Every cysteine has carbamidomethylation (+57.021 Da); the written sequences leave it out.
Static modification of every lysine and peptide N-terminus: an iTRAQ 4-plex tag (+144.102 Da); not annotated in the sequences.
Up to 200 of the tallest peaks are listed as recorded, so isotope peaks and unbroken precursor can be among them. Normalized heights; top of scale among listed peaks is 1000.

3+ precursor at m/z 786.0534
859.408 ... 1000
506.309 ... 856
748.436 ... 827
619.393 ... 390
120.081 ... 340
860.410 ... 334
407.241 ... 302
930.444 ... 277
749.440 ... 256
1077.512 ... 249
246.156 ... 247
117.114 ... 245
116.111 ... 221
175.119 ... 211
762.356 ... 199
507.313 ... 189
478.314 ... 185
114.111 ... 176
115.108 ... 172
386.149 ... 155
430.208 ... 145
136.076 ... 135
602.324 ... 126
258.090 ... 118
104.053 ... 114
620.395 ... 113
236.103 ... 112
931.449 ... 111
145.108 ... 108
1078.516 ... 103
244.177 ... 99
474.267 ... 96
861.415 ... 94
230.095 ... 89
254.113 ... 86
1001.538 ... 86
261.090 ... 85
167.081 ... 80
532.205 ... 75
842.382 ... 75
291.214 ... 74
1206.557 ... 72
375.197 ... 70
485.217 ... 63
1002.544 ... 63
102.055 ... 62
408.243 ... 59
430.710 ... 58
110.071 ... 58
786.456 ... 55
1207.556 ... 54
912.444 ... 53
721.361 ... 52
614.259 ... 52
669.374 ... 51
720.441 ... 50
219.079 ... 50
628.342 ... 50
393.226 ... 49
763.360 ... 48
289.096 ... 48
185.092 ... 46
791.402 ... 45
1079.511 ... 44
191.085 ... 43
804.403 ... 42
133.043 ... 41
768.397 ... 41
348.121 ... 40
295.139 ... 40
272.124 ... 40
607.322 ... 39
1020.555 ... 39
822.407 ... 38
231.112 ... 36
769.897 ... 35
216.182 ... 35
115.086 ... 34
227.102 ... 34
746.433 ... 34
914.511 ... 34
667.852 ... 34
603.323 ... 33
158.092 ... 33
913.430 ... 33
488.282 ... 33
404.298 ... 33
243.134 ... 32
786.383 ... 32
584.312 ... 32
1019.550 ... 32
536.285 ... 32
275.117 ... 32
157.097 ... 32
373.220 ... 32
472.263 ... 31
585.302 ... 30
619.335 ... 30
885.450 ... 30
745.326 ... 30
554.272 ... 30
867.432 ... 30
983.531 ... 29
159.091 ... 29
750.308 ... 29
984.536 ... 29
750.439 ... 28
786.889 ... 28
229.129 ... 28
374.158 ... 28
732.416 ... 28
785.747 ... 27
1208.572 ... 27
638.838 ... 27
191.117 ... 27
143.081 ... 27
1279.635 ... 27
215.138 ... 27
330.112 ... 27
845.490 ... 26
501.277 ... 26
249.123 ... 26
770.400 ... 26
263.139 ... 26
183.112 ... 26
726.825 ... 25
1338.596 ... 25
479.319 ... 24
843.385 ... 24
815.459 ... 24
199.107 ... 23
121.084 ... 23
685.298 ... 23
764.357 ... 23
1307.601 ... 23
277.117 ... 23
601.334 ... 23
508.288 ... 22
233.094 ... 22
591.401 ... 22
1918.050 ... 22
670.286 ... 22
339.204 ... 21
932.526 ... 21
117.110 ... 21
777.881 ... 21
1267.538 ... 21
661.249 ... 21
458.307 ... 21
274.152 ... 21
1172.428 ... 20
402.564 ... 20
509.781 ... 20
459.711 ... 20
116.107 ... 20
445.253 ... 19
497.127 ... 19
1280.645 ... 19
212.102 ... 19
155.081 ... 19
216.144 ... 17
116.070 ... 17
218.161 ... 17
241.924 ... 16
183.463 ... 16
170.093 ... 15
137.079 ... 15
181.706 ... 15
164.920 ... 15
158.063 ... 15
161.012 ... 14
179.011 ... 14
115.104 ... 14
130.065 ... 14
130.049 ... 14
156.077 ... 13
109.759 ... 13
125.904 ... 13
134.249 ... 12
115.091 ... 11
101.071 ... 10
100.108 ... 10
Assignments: 101.07 imm. Q | 102.06 imm. E | 104.05 imm. M | 114.11 reporter ion | 115.10 reporter ion | 115.11 reporter ion | 116.11 reporter ion | 116.11 reporter ion | 117.11 reporter ion | 117.11 reporter ion | 120.08 imm. F | 121.08 imm. F iso1 | 133.04 imm. C(cam) | 136.08 imm. Y | 137.08 imm. Y iso1 | 145.11 cleaved tag | 157.10 int(PS-CO) | 158.09 y1-NH3 | 167.08 int(PS-H2O) | 175.12 y1 | 185.09 int(PS) | 191.09 int(SM-CO) | 199.11 int(EP-CO) | 215.14 int(IE-CO) | 216.18 a1 | 219.08 int(SM) | 227.10 int(EP) | 229.13 y2-NH3 | 230.10 int(PC-CO) | 233.09 int(ME-CO) | 243.13 int(IE) | 244.18 b1 | 246.16 y2 | 249.12 int(EF-CO) | 254.11 int(PSS-H2O) | 258.09 int(PC) | 261.09 int(ME) | 263.14 int(YV) | 272.12 int(PSS) | 277.12 int(EF) | 289.10 int(CQ) | 330.11 int(SME-H2O) | 348.12 int(SME) | 375.20 y3 | 386.15 int(PCQ) | 407.24 b2 | 408.24 b2 iso1 | 430.21 y7 2+ | 430.71 y7 2+ iso1 | 474.27 y4 | 478.31 a3 | 479.32 a3 iso1 | 485.22 int(PCQV) | 506.31 b3 | 507.31 b3 iso1 | 532.21 int(PSSME) | 584.31 y5-H2O | 585.30 y5-NH3 | 591.40 a4 | 602.32 y5 | 603.32 y5 iso1 | 614.26 int(PCQVE) | 619.39 b4 | 620.40 b4 iso1 | 685.30 int(PCQVEA) | 720.44 a5 | 745.33 y6-NH3 | 748.44 b5 | 749.44 b5 iso1 | 750.44 b5 iso2 | 762.36 y6 | 763.36 y6 iso1 | 764.36 y6 iso2 | 842.38 y7-NH3 | 843.39 y7-NH3 iso1 | 845.49 b6 | 859.41 y7 | 860.41 y7 iso1 | 861.42 y7 iso2 | 914.51 b7-H2O | 930.44 y8 | 931.45 y8 iso1 | 932.53 b7 | 1001.54 b8-H2O | 1002.54 b8-H2O iso1 | 1019.55 b8 | 1020.56 b8 iso1 | 1077.51 y9 | 1078.52 y9 iso1 | 1079.51 y9 iso2 | 1206.56 y10 | 1207.56 y10 iso1 | 1279.64 b10 | 1280.65 b10 iso1
ID: VYVIEPSSMEFAPCQVEAR 99%
Modified residues: only the fixed ones
Formula: C101[13C]3H162N25[15N]O32S2
Monoisotopic mass: 2355.1361 Da
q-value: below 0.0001
Protein: Nuclear pore membrane glycoprotein 210 (Nup210, Q9QY81)
Location: 530-548
Order not shown by the fragments: none

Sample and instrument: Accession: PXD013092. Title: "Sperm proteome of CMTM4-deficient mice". Source organism: Mus musculus. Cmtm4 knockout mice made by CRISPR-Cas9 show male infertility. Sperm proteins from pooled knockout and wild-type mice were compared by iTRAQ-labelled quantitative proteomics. Sample conditions: material: sperm; itraq mix: Cmtm4 knockout and wild type. Protein digestion was performed with trypsin. Recorded on Q Exactive.